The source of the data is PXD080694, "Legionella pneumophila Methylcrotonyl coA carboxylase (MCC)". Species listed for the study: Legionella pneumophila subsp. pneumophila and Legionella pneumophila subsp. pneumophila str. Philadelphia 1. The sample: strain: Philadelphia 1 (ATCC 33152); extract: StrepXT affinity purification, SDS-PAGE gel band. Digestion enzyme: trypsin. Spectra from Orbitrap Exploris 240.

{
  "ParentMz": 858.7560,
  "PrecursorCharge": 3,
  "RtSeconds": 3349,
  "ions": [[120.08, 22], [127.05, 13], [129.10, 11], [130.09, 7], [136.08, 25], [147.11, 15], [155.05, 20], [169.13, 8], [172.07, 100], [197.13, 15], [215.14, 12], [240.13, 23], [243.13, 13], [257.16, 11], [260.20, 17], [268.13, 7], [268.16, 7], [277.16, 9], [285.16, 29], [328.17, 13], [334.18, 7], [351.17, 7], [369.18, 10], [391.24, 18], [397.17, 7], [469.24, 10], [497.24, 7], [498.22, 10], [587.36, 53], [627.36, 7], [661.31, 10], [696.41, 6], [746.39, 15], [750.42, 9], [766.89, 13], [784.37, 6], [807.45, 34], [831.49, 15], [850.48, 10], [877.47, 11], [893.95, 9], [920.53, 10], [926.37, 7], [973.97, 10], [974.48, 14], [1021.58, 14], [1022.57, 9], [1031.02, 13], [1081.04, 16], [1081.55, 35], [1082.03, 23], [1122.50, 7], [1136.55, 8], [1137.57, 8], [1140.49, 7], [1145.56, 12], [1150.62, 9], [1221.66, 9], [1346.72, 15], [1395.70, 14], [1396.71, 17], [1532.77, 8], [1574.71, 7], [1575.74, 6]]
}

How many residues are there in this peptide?
The peptide has 23 residues.

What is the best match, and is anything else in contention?
1. GNLETIDDALHC[Propionamide]AETLGYPVMLK [90%]

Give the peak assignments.
* 147.11 = y1+
* 260.20 = y2+
* 391.24 = y3+
* 587.36 = y5+
* 750.42 = y6+
* 807.45 = y7+
* 920.53 = y8+
* 1021.58 = y9+
* 1150.62 = y10+
* 1221.66 = y11+
* 1395.70 = y12+
* 1532.77 = y13+
* 766.89 = y13++
* 973.97 = y17++
* 1081.04 = y19++
* 1145.56 = y20++
* 172.07 = b2+
* 285.16 = b3+
* 129.10 = y1-H2O+
* 130.09 = y1-NH3+
* 1136.55 = y20-H2O++
* 155.05 = b2-NH3+
* 268.13 = b3-NH3+
* 397.17 = b4-NH3+
* 497.24 = b5-H2O+
* 498.22 = b5-NH3+
* 257.16 = a3+
* 169.13 = internal-PV-CO
* 197.13 = internal-PV
* 215.14 = internal-TI
* 243.13 = internal-LE
* 328.17 = internal-PVM
* 334.18 = internal-LGY
* 136.08 = Y immonium
* 974.48 = y17++ isotope
* 1081.55 = y19++ isotope
* 1396.71 = y12+ isotope

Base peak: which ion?
Peak at m/z 172.07, assigned b2+: the first 2 residues (GN), charge 1+.

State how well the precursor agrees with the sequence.
Theoretical m/z 858.7575; mass error -1.7 ppm.